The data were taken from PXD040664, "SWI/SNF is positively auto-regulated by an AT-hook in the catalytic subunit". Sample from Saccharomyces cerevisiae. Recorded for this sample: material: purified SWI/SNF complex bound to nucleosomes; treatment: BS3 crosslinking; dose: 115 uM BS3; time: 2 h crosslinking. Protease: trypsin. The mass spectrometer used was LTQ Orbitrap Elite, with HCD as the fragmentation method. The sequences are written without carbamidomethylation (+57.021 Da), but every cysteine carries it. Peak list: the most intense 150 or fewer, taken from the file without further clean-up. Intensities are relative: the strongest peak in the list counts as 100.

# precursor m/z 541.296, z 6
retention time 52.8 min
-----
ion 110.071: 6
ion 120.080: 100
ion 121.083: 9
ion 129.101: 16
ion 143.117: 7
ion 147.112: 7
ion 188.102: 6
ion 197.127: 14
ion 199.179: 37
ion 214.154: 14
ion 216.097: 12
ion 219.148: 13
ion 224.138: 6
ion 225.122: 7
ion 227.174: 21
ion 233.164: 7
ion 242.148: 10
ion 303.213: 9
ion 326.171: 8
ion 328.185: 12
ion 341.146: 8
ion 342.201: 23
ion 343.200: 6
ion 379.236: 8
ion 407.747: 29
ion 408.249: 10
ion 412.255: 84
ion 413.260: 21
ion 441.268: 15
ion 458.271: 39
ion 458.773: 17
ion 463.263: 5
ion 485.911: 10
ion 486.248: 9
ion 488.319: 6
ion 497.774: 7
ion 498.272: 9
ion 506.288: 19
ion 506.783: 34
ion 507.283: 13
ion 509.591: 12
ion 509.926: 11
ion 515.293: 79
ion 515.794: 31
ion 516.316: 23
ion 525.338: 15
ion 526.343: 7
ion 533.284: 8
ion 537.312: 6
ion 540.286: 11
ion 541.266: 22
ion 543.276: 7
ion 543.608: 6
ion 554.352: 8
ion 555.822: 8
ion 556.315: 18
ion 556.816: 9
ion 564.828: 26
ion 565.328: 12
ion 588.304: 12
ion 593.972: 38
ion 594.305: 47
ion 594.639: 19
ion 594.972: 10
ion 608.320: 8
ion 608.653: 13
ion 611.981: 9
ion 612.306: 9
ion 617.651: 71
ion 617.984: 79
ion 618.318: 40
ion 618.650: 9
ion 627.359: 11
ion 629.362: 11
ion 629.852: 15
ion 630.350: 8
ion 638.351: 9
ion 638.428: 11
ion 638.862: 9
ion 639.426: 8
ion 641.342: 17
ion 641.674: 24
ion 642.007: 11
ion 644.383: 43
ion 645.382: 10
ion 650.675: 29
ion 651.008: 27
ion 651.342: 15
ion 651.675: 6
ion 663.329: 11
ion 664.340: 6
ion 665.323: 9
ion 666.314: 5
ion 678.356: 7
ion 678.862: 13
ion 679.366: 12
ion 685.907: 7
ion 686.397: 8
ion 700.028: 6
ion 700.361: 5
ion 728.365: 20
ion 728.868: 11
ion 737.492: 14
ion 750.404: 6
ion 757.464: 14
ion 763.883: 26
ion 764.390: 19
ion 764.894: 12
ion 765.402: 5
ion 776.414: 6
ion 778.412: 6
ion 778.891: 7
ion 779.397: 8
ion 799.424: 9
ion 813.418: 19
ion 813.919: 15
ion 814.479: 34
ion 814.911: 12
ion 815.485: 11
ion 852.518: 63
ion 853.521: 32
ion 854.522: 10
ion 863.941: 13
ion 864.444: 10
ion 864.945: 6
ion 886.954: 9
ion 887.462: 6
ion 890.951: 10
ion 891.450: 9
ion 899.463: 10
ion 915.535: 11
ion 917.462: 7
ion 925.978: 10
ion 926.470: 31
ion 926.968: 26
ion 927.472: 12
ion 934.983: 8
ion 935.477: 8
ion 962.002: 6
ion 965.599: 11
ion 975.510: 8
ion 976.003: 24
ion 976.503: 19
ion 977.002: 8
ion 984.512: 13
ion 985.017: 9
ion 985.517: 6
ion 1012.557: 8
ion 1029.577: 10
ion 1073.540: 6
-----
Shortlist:
- QLTPNEIKELEHLHDAVFVNTGLQNVRK (0.99)
Elemental formula: C143H232N42O44
Theoretical neutral mass: 3241.7208 Da
Neutral mass: 3241.732 Da
Peak labels: 110.071 imm(H), 120.080 imm(F), 121.083 imm(F) M+1, 129.101 y1-H2O+, 147.112 y1+, 188.102 int(NT-CO), 214.154 a2+, 216.097 int(NT), 224.138 b2-H2O+, 225.122 b2-NH3+, 242.148 b2+, 303.213 y2+, 326.171 b3-NH3+, 341.146 int(PNE), 343.200 b3+, 379.236 y6++, 407.747 y7++, 408.249 y7++ M+1, 458.271 y8++, 458.773 y8++ M+1, 506.288 y9-H2O++, 506.783 y9-NH3++, 507.283 y9-NH3++ M+1, 515.293 y9++, 515.794 y9++ M+1, 516.316 y4+, 555.822 y10-H2O++, 556.315 y10-NH3++, 556.816 y10-NH3++ M+1, 564.828 y10++, 565.328 y10++ M+1, 627.359 y5-NH3+, 629.362 y11-H2O++, 629.852 y11-NH3++, 630.350 y11-NH3++ M+1, 638.351 y11++, 644.383 y5+, 645.382 y5+ M+1, 665.323 b6-H2O+, 666.314 b6-NH3+, 757.464 y6+, 778.412 b7-H2O+, 779.397 b7-NH3+, 814.479 y7+, 815.485 y7+ M+1, 890.951 b15-NH3++, 891.450 b15-NH3++ M+1, 899.463 b15++, 915.535 y8+, 925.978 b16-H2O++, 926.470 b16-NH3++, 926.968 b16-NH3++ M+1, 927.472 b16-NH3++ M+2, 934.983 b16++, 935.477 b16++ M+1, 975.510 b17-H2O++, 976.003 b17-NH3++, 976.503 b17-NH3++ M+1, 977.002 b17-NH3++ M+2, 984.512 b17++, 985.017 b17++ M+1, 985.517 b17++ M+2, 1012.557 y9-NH3+, 1029.577 y9+